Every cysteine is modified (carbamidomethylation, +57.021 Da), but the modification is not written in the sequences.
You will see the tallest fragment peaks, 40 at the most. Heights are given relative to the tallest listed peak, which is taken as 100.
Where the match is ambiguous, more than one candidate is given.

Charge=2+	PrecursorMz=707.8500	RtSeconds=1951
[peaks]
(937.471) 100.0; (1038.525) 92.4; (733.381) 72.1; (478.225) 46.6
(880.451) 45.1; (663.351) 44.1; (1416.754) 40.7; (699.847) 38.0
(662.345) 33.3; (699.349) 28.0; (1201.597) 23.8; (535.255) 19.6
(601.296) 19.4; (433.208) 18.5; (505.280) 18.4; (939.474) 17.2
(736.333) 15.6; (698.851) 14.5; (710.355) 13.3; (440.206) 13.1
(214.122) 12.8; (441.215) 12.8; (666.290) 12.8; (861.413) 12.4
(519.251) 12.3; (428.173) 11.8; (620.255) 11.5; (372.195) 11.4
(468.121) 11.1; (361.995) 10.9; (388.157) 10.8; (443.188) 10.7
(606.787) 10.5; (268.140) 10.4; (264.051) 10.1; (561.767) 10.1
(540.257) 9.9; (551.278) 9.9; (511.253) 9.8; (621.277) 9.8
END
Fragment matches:
662.345 → y7
733.381 → y8
880.451 → y9
937.471 → y10
1038.525 → y11
1201.597 → y12
601.296 → y12++
214.122 → b2
478.225 → b4
535.255 → b5
511.253 → y11-NH3++
736.333 → b7-NH3
698.851 → precursor-H2O++
699.349 → precursor-NH3++
699.847 → precursor-NH3++ M+1
Suggested sequence: VNYTGFAGTSQAAK
Reliability: 0.90
PTMs: none; Formula: C62H95N17O21; Calculated monoisotopic mass: 1413.6888 Da; Precursor mass error: -2.4 ppm; Share of listed intensity explained: 61%; Bonds covered: 6 of 13; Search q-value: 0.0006; Organism: Flavobacterium johnsoniae; Measured neutral mass: 1413.685 Da; Termini: one end was not made by the enzyme; Order taken from the database: V1-N2, G8-K14

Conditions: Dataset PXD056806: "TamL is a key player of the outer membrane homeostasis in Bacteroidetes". Taxonomy: Flavobacterium johnsoniae. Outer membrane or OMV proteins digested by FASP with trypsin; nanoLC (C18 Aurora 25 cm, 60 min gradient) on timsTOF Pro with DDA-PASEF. The digest was prepared with trypsin. Instrument of acquisition: timsTOF Pro.